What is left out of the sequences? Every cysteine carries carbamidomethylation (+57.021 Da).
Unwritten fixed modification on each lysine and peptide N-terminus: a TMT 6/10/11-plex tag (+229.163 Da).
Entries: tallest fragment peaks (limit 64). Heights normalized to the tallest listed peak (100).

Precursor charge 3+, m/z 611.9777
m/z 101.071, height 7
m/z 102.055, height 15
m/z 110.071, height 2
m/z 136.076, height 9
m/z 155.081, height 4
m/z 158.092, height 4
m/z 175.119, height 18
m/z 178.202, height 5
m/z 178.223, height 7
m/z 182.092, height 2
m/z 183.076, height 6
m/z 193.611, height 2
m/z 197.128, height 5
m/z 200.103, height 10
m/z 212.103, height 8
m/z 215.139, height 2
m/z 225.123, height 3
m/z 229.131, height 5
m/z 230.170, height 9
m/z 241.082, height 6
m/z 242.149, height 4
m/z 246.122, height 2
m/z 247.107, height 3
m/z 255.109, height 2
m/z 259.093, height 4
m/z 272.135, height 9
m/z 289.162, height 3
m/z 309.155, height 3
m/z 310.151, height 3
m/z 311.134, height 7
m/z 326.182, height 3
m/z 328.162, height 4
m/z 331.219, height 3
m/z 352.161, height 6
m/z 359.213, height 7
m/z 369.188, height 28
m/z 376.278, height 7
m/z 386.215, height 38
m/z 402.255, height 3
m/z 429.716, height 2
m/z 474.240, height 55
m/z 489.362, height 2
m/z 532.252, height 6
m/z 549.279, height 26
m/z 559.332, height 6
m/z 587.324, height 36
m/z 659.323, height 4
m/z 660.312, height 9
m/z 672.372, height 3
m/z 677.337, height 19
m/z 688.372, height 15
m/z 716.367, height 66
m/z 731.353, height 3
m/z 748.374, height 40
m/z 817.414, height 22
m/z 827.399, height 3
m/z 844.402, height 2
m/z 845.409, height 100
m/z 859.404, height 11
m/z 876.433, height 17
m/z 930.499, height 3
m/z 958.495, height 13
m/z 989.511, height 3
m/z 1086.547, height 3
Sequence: EDLEELQAQYPNR (99%)
Mods: only the fixed ones
Chemical formula: C76[13C]4H125N20[15N]O28
Intensity explained: 87%
Bonds covered: 12 of 12
Organism: Mus musculus
Observed mass: 1832.911 Da
Order not shown by the fragments: none
Identified fragments:
- 101.071: immonium Q
- 102.055: immonium E
- 136.076: immonium Y
- 158.092: y1-NH3
- 175.119: y1
- 193.611: y3 2+
- 200.103: int. QA
- 212.103: int. PN
- 230.170: intact tag
- 241.082: int. EE-H2O
- 242.149: int. LQ
- 259.093: int. EE
- 272.135: y2-NH3
- 289.162: y2
- 328.162: int. QAQ
- 331.219: a1
- 359.213: b1
- 369.188: y3-NH3
- 386.215: y3
- 474.240: b2
- 532.252: y4-NH3
- 549.279: y4
- 559.332: a3
- 587.324: b3
- 660.312: y5-NH3
- 677.337: y5
- 688.372: a4
- 716.367: b4
- 731.353: y6-NH3
- 748.374: y6
- 817.414: a5
- 827.399: b5-H2O
- 845.409: b5
- 859.404: y7-NH3
- 876.433: y7
- 930.499: a6
- 958.495: b6
- 989.511: y8
- 1086.547: b7

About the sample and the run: The sample was obtained from Mus musculus. Experimental condition: run type: fraction series; material: tibialis anterior muscle. Digestion protease: trypsin. Acquisition details: instrument LTQ Orbitrap Elite, fragmentation HCD.